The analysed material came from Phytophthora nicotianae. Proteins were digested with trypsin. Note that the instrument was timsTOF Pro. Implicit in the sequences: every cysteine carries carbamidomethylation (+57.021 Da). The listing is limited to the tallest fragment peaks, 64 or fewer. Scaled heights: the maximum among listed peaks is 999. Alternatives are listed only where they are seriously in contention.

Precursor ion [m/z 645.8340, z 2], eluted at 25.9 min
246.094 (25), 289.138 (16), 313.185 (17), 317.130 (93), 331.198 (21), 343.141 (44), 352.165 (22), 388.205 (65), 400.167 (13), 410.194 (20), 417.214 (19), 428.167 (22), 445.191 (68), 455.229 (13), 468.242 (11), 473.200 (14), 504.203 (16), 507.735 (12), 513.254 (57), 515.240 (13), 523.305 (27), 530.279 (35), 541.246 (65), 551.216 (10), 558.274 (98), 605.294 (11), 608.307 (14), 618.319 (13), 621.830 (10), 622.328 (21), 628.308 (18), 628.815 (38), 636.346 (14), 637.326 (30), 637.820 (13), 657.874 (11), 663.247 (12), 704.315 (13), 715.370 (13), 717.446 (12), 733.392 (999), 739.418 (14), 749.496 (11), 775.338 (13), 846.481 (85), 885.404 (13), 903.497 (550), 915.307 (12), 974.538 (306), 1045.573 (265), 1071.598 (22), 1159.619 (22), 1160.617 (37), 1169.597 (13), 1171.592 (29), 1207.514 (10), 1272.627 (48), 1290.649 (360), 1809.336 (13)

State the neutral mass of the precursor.
Neutral mass = 2 × (m/z − 1.00728) = 1289.653 Da.

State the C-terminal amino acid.
K, that is, lysine.

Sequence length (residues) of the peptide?
13 residues.

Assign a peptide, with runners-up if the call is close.
  MNAAGIPTFGPSK: very strong, 99%

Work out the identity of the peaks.
246.094 [b2]; 289.138 [a3]; 313.185 [y3-18]; 317.130 [b3]; 331.198 [y3]; 428.167 [b5-17]; 445.191 [b5]; 530.279 [a6]; 541.246 [b6-17]; 558.274 [b6]; 618.319 [y6-18]; 636.346 [y6]; 637.326 [prec-17^2]; 715.370 [y7-18]; 733.392 [y7]; 846.481 [y8]; 903.497 [y9]; 974.538 [y10]; 1045.573 [y11]; 1159.619 [y12]

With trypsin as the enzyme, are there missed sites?
Missed sites: 0.

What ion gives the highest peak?
The ion observed at m/z 733.392 is y7. It represents the last 7 residues (PTFGPSK), charge 1+.

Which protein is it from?
Trifunctional purine biosynthetic protein adenosine-3 (L916_17057, W2I8R0), residues 254 to 266 (shared; other genes: 4).

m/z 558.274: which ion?
Ion b6 is the peak at m/z 558.274: the first 6 residues (MNAAGI), charge 1+.